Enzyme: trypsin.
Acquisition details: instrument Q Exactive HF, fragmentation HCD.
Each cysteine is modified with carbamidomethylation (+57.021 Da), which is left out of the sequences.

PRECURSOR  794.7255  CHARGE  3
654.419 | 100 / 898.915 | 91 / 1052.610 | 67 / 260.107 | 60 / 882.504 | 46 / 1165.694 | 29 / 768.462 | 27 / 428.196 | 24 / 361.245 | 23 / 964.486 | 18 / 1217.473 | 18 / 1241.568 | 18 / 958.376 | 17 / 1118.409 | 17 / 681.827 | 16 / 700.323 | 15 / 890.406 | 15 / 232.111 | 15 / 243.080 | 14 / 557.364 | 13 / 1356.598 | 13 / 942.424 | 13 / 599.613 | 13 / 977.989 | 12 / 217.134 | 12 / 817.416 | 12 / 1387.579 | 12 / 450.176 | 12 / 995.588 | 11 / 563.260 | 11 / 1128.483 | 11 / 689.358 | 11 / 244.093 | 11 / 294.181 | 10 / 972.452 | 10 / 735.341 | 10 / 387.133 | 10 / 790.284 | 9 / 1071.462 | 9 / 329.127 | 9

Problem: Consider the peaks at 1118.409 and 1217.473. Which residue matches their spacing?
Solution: The match is valine (V): gap 99.064, residue mass 99.068.

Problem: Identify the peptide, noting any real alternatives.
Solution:
  VCPAPCEGSCVLGINNPPVTIK 99%

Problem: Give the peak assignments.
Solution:
* 361.25 = y3
* 557.36 = y5
* 654.42 = y6
* 768.46 = y7
* 882.50 = y8
* 995.59 = y9
* 1052.61 = y10
* 1165.69 = y11
* 977.99 = y18²⁺
* 260.11 = b2
* 428.20 = b4
* 958.38 = b9
* 1118.41 = b10
* 1217.47 = b11
* 1387.58 = b13
* 232.11 = a2
* 294.18 = int(PPV)
* 329.13 = int(CPA)
* 387.13 = int(PCE)

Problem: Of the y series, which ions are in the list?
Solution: y3, y5, y6, y7, y8, y9, y10, y11 and y18.

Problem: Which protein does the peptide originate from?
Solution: NADH-glutamate synthase small subunit (gltD, P72762), residues 105 to 126.